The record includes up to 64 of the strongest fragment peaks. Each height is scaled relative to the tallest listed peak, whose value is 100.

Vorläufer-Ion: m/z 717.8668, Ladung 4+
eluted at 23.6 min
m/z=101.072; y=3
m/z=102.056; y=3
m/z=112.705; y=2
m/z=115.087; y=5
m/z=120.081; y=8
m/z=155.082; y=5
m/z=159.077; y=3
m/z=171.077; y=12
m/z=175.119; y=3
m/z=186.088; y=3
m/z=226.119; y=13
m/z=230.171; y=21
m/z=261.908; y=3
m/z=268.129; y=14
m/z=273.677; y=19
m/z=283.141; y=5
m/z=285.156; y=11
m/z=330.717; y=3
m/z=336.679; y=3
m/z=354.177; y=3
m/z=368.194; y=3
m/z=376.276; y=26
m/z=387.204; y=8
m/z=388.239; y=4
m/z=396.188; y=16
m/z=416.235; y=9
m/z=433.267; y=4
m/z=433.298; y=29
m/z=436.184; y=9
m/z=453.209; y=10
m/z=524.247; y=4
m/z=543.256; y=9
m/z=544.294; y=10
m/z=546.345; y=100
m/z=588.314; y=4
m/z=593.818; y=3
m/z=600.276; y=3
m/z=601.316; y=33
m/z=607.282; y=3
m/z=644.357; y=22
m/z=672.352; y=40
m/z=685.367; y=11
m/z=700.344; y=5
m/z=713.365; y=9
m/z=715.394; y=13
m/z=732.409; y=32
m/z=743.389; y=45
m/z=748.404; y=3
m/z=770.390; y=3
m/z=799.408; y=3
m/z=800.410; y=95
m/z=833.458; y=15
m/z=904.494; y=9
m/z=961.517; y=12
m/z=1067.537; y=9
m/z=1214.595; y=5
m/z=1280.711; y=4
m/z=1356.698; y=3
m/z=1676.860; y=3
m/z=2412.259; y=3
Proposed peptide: (+229.16)-GEQGAAGPP(+15.99)GFQGLP(+15.99)GPQGATGEP(+15.99)GK(+229.16)
Confidence: 70%
Next best: (+229.16)-GEQGAAGP(+15.99)PGFQGLP(+15.99)GPQGATGEP(+15.99)GK(+229.16) (prob. 5%)
Neutral mass: 2867.438 Da
What each peak is, taking the likeliest candidate:
m/z=101.072; y=3; ion=immonium Q
m/z=102.056; y=3; ion=immonium E
m/z=112.705; y=2; ion=?
m/z=115.087; y=5; ion=?
m/z=120.081; y=8; ion=immonium F
m/z=155.082; y=5; ion=int GP
m/z=159.077; y=3; ion=int TG
m/z=171.077; y=12; ion=int P(+15.99)G
m/z=175.119; y=3; ion=?
m/z=186.088; y=3; ion=int QG
m/z=226.119; y=13; ion=int PQ
m/z=230.171; y=21; ion=intact tag
m/z=261.908; y=3; ion=?
m/z=268.129; y=14; ion=int GPP(+15.99)
m/z=273.677; y=19; ion=y(3)²⁺
m/z=283.141; y=5; ion=int GPQ
m/z=285.156; y=11; ion=?
m/z=330.717; y=3; ion=?
m/z=336.679; y=3; ion=?
m/z=354.177; y=3; ion=int PQGA
m/z=368.194; y=3; ion=?
m/z=376.276; y=26; ion=y(1)
m/z=387.204; y=8; ion=?
m/z=388.239; y=4; ion=a(2)
m/z=396.188; y=16; ion=int P(+15.99)GPQ
m/z=416.235; y=9; ion=b(2)
m/z=433.267; y=4; ion=?
m/z=433.298; y=29; ion=y(2)
m/z=436.184; y=9; ion=?
m/z=453.209; y=10; ion=int P(+15.99)GPQG
m/z=524.247; y=4; ion=int P(+15.99)GPQGA
m/z=543.256; y=9; ion=int PP(+15.99)GFQ
m/z=544.294; y=10; ion=b(3)
m/z=546.345; y=100; ion=y(3)
m/z=588.314; y=4; ion=?
m/z=593.818; y=3; ion=y(10)²⁺
m/z=600.276; y=3; ion=int PP(+15.99)GFQG
m/z=601.316; y=33; ion=b(4)
m/z=607.282; y=3; ion=?
m/z=644.357; y=22; ion=a(5)
m/z=672.352; y=40; ion=b(5)
m/z=685.367; y=11; ion=?
m/z=700.344; y=5; ion=?
m/z=713.365; y=9; ion=prec-H2O⁴⁺
m/z=715.394; y=13; ion=a(6)
m/z=732.409; y=32; ion=y(5)
m/z=743.389; y=45; ion=b(6)
m/z=748.404; y=3; ion=?
m/z=770.390; y=3; ion=?
m/z=799.408; y=3; ion=?
m/z=800.410; y=95; ion=b(7)
m/z=833.458; y=15; ion=y(6)
m/z=904.494; y=9; ion=y(7)
m/z=961.517; y=12; ion=y(8)
m/z=1067.537; y=9; ion=b(10)
m/z=1214.595; y=5; ion=b(11)
m/z=1280.711; y=4; ion=?
m/z=1356.698; y=3; ion=y(12)
m/z=1676.860; y=3; ion=?
m/z=2412.259; y=3; ion=?

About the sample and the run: The sample derives from Danio rerio. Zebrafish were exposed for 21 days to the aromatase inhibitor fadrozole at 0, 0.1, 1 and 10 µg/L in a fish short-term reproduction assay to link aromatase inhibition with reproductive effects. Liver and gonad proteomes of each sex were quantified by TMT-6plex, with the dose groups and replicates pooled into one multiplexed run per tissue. Sample details: material: testis; time: 21 days exposure. The proteins were cleaved with trypsin. MS/MS acquired on Q Exactive.